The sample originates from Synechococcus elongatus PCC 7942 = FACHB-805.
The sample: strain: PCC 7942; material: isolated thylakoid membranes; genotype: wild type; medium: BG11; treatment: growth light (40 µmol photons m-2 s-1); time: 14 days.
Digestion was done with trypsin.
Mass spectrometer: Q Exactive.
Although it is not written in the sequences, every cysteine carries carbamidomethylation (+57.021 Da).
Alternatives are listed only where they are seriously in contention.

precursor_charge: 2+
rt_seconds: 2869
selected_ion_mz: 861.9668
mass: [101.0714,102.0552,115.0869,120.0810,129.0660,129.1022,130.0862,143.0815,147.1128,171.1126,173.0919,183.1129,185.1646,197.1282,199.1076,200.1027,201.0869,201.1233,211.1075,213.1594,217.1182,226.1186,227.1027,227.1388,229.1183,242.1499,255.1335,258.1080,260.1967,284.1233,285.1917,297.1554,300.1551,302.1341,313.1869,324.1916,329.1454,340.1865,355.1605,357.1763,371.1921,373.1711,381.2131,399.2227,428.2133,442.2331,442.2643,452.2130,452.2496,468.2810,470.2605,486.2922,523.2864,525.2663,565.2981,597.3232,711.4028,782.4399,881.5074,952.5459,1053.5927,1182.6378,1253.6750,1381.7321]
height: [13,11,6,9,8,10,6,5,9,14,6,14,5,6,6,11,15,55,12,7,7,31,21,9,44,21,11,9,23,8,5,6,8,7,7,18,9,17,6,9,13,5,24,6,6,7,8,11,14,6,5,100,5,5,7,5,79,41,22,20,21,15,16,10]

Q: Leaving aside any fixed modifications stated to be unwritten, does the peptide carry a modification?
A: No modifications to list.

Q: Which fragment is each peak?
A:
147.1128	y1+ +K
260.1967	y2+ +L
486.2922	y4+ +PE
711.4028	y6+ +PQ
782.4399	y7+ +A
881.5074	y8+ +V
952.5459	y9+ +A
1053.5927	y10+ +T
1182.6378	y11+ +E
1253.6750	y12+ +A
1381.7321	y14+ +GA
229.1183	b2+ +EV
399.2227	b4+ +LG
470.2605	b5+ +A
129.1022	y1-H2O+
130.0862	y1-NH3+
468.2810	y4-H2O+
597.3232	y5-NH3+
211.1075	b2-H2O+
324.1916	b3-H2O+
381.2131	b4-H2O+
452.2496	b5-H2O+
523.2864	b6-H2O+
102.0552	a1+
201.1233	a2+
442.2643	a5+
115.0869	int. AA-CO
129.0660	int. GA
143.0815	int. AA
171.1126	int. LG
173.0919	int. TA
185.1646	int. VL-CO
199.1076	int. PE-CO
200.1027	int. GAA
201.0869	int. AE
213.1594	int. VL
226.1186	int. PQ
227.1027	int. PE
242.1499	int. LGA
284.1233	int. AET-H2O
297.1554	int. APQ
302.1341	int. AET
313.1869	int. LGAA
329.1454	int. GAAE
340.1865	int. PEL
355.1605	int. QPE
373.1711	int. AAET
452.2130	int. PQPE
565.2981	int. PQPEL
101.0714	imm(Q)

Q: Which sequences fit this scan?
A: EVLGAAETAVAPQPELK (secure)

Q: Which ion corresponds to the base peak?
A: That's y4+ at m/z 486.2922, in other words the last 4 residues (PELK), charge 1+.

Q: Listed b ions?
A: b2, b4 and b5.